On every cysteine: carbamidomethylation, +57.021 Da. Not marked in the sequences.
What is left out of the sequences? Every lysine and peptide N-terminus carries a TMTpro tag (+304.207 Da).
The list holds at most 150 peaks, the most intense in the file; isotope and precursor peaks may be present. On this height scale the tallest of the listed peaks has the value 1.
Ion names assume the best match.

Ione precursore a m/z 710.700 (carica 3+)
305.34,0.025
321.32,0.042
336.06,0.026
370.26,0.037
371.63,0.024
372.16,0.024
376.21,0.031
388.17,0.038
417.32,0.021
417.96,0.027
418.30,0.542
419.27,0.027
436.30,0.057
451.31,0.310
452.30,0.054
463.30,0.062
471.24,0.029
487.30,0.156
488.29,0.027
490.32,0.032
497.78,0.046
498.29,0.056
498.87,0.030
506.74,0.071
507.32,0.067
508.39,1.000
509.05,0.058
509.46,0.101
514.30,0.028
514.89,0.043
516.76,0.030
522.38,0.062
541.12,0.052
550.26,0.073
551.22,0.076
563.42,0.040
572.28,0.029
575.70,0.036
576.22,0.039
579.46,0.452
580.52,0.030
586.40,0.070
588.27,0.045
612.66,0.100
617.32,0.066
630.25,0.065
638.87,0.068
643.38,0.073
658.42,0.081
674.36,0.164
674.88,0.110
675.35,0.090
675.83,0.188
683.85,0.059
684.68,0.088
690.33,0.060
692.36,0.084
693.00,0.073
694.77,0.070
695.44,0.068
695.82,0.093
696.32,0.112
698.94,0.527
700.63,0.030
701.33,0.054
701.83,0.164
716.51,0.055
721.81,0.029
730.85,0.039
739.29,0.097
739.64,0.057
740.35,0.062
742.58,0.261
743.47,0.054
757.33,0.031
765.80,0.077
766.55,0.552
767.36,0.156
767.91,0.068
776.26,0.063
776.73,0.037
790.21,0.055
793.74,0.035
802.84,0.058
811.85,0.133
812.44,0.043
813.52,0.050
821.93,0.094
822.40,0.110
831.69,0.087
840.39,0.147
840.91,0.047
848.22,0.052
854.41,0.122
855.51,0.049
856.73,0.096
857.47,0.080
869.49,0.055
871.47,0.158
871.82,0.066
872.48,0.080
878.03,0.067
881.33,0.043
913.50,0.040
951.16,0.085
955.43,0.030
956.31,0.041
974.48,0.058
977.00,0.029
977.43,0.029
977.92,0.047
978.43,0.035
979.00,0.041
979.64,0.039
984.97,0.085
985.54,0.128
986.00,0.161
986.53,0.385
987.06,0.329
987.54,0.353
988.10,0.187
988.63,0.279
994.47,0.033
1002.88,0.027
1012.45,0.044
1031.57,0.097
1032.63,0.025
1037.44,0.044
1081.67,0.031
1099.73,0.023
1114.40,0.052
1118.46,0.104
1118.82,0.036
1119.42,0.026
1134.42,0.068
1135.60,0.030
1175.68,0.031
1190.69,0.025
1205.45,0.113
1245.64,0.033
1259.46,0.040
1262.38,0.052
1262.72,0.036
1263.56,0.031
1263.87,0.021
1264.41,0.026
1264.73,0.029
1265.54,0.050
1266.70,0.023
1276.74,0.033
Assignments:
y2	508.39
b1	418.30
y3	579.46
y1	451.31
b5	742.58
b6	871.47
a2	487.30
b14++	840.39
b13++	811.85
y5	854.41
b11++	696.32
b8	1118.46
y4	739.29
b7	1031.57
y14++	856.73
b4	643.38
b3	586.40
y1 M+1	452.30
b5 M+1	743.47
y5 M+1	855.51
y7	1012.45
b10	1276.74
b9	1175.68
y6	955.43
y3 M+1	580.52
b1 M+1	419.27
b7 M+1	1032.63
Best hit: LPAGVECSGTDCAGK
Chance of being right: 0.99
Mods: only the fixed ones
Intensity explained: 32%
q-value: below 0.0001
Residues the ladder does not order: P2-A3

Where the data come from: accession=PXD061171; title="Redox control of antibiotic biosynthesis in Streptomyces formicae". Taxonomy: Streptomyces formicae. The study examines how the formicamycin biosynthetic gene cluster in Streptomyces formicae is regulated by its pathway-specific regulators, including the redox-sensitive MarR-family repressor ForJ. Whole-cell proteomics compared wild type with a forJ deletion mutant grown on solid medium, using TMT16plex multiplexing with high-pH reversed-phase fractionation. Sample details: material: whole-cell biomass; medium: SFM agar; time: 5 days growth. The digestion used trypsin. Fragmentation by CID; spectra measured on Orbitrap Eclipse. Fragment tolerance: 0.5 m/z.